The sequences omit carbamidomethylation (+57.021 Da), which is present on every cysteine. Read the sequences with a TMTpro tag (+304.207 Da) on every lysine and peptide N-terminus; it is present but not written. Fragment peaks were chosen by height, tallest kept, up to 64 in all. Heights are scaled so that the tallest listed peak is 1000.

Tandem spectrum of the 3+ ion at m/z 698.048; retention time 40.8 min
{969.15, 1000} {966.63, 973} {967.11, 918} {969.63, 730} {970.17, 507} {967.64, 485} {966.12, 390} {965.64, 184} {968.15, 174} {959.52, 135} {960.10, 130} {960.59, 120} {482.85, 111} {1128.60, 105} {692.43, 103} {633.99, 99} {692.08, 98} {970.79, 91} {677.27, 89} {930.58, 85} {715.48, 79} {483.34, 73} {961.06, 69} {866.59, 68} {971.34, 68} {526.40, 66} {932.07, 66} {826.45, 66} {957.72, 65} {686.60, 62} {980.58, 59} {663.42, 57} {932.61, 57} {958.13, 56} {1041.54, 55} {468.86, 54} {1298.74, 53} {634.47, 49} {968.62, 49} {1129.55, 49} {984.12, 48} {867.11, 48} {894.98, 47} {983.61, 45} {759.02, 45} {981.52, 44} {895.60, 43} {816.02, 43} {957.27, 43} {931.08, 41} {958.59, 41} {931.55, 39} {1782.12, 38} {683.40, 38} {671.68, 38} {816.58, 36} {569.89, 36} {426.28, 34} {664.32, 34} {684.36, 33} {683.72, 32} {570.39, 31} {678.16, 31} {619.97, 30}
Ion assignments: y(6) 663.42, y(7) +Y 826.45, y(9) +SQ 1041.54, y(10) +S 1128.60, y(12) +GI 1298.74, b(3)^2 +GKG 426.28, b(4)^2 +I 482.85, b(5)^2 +S 526.40, b(6)^2 +S 569.89, b(7)^2 +Q 633.99, b(8)^2 +Y 715.48, b(9)^2 +S 759.02, b(10)^2 +N 816.02, b(12)^2 +TG 894.98, b(13)^2 +E 959.52, precursor-H2O^3 692.43, y(10) isotope 1129.55
Ranking:
#1 GKGISSQYSNTGER (strong, 90%)
Modified residues: only the fixed ones
Theoretical neutral mass: 2091.1206 Da
Matched intensity: 14%
Protein: Semenogelin II (A0A5F8AN13)
Taxon: Macaca mulatta
Measured neutral mass: 2091.122 Da
Peptide ends: one end was not made by the enzyme

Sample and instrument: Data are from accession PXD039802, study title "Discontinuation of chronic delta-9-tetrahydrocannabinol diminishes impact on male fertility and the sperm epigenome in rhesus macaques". Species sampled: Macaca mulatta. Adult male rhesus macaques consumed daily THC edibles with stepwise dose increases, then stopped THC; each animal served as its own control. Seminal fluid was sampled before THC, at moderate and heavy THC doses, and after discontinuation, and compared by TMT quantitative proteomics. Recorded for this sample: run type: fraction series; material: seminal fluid; mixed conditions: pre-THC, moderate THC, heavy THC and post-discontinuation samples plus pooled reference. Proteins were proteolysed with trypsin. For these measurements the instrument was Orbitrap Fusion. The fragment scans are low resolution (about ±0.5 m/z).